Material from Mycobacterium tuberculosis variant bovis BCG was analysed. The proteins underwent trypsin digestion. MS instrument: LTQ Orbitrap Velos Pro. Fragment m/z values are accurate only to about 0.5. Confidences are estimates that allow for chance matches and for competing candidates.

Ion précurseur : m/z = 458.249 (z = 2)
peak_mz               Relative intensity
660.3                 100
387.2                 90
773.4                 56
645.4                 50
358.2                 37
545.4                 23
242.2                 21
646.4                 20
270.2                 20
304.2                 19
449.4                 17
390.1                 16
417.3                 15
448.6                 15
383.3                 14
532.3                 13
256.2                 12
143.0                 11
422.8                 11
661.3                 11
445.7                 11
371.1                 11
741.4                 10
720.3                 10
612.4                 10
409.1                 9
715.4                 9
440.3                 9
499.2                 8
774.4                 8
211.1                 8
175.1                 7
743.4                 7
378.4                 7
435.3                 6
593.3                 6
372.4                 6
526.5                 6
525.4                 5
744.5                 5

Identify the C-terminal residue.
Arginine, i.e. R.

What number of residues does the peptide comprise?
8 residues.

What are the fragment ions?
mz,ion
175.1,y1 +R
304.2,y2 +E
417.3,y3 +I
545.4,y4 +Q
660.3,y5 +D
773.4,y6 +I
387.2,y6 2+
422.8,y7 2+ +A
143.0,b2 +AA
256.2,b3 +I
371.1,b4 +D
499.2,b5 +Q
612.4,b6 +I
741.4,b7 +E
378.4,y6-H2O 2+
449.4,precursor-H2O 2+
661.3,y5 M+1
774.4,y6 M+1

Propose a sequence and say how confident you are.
AAIDQIER, probability 99%